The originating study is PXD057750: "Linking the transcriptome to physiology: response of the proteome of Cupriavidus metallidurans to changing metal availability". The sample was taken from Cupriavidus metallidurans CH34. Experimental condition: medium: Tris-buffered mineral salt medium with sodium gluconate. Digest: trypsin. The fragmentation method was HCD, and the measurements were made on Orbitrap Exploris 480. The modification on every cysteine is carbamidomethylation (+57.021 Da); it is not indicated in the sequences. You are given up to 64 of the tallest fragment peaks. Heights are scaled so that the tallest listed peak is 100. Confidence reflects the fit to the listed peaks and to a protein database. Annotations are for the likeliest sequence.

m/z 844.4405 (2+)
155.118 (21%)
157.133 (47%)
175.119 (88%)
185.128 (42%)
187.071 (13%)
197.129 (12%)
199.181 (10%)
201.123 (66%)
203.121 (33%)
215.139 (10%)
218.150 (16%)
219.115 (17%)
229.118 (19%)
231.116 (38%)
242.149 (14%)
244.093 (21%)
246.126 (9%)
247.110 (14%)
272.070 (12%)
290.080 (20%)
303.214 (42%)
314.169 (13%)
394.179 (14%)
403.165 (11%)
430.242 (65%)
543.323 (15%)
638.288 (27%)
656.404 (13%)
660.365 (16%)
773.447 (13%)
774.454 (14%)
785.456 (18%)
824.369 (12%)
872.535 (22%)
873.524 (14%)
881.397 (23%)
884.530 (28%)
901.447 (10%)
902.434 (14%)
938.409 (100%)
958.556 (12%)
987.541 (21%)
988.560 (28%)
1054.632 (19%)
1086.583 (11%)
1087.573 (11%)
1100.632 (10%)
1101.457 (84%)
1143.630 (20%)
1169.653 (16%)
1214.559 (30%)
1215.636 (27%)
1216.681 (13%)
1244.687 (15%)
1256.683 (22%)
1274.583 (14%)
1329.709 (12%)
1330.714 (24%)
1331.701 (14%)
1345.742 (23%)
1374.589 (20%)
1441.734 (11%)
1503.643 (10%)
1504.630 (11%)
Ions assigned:
m/z 175.119: y1 +R
m/z 430.242: y4 +PSA
m/z 543.323: y5 +I
m/z 656.404: y6 +L
m/z 785.456: y7 +E
m/z 884.530: y8 +V
m/z 1054.632: y10 +GL
m/z 1169.653: y11 +D
m/z 1256.683: y12 +S
Likeliest peptide: AGVGM[+15.9949]SDGLVELIPSAR (0.99)
Modifications: oxidation on M5; Formula: C71H122N20O25S; Monoisotopic mass: 1686.8611 Da; Precursor error: +3.2 ppm; From protein: Uracil phosphoribosyltransferase (upp, Q1LQA2); Location: 86-102; Protein's organism: Cupriavidus metallidurans; Neutral mass: 1686.866 Da